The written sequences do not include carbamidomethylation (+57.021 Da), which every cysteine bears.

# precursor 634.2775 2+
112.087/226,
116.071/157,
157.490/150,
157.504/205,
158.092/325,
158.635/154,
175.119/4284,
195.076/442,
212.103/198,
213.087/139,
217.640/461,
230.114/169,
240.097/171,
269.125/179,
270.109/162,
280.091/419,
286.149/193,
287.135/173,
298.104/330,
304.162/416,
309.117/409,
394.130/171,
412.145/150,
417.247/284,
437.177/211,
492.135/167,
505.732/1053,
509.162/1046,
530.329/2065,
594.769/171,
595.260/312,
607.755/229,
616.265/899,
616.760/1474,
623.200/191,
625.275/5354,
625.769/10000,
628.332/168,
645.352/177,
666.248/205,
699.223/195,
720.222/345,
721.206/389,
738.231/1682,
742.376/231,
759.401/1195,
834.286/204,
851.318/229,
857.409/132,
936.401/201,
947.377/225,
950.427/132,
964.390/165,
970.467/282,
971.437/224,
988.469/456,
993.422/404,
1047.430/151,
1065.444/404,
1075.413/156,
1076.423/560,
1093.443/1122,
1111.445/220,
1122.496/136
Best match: QEGGDNDLIER, carrying a sodium ion in place of a proton (+21.982 Da) at an undetermined site, 90%
From protein: Adenylosuccinate lyase (ADSL, P30566) | Protein's organism: Homo sapiens
Annotation: 175.119 [y1], 304.162 [y2], 417.247 [y3], 530.329 [y4], 645.352 [y5], 759.401 [y6], 988.469 [y9], 280.091 [b2], 394.130 [b4], 509.162 [b5], 623.200 [b6], 738.231 [b7], 851.318 [b8], 964.390 [b9], 1093.443 [b10], 158.092 [y1-NH3], 286.149 [y2-H2O], 287.135 [y2-NH3], 628.332 [y5-NH3], 742.376 [y6-NH3], 857.409 [y7-NH3], 970.467 [y9-H2O], 971.437 [y9-NH3], 492.135 [b5-NH3], 720.222 [b7-H2O], 721.206 [b7-NH3], 834.286 [b8-NH3], 947.377 [b9-NH3], 1076.423 [b10-NH3], 309.117 [a3], 936.401 [a9], 1065.444 [a10], 625.275 [precursor-H2O^2], 625.769 [precursor-NH3^2], 112.087 [R-NH3 immonium]

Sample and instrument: Sample origin: Homo sapiens. Enzymatic digestion was performed using trypsin. Acquisition details: instrument Q Exactive, fragmentation HCD.